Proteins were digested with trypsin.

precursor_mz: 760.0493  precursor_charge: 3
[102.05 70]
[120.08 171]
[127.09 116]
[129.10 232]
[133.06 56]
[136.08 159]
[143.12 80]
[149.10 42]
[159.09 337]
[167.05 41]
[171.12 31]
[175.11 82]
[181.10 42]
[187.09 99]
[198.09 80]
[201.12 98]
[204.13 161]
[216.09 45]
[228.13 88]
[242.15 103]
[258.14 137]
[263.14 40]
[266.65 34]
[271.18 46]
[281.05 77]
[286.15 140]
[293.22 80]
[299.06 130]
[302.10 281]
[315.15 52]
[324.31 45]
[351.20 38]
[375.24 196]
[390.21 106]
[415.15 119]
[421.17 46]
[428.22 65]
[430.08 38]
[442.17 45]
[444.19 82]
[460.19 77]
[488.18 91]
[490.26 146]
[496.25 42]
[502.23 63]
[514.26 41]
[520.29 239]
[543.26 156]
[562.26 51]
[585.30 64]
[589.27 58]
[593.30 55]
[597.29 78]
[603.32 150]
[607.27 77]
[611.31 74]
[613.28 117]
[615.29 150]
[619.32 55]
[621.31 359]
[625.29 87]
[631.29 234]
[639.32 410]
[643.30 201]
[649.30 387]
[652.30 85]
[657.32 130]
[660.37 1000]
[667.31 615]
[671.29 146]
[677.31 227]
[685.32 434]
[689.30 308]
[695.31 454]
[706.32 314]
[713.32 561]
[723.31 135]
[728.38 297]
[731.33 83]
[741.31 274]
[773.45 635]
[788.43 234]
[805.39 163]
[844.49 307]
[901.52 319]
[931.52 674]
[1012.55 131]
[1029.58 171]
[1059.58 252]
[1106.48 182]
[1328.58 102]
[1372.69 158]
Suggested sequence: VWEQYVADDLQSALGLDSLR
Posterior probability: 0.99
Runners-up: none
Mods: none
Formula: C101H156N26O34
Precursor error: -0.7 ppm
Share of listed intensity explained: 37%
Bonds covered: 12 of 19
Observed mass: 2277.126 Da
Order not fixed by the main ion series: V1-W2, E3-Q4, A7-D9, G15-L16, S18-R20
What each peak is:
mz,ion
136.08,Imm-Y
159.09,Imm-W
242.15,internal ALG
271.18,y2-NH3
286.15,b2
302.10,internal ADD
375.24,y3
444.19,internal WEQ
490.26,y4
543.26,b4
660.37,y6
689.30,b5-NH3
706.32,b5
728.38,y14-H2O^2
773.45,y7
805.39,b6
844.49,y8
931.52,y9
1059.58,y10
1106.48,b9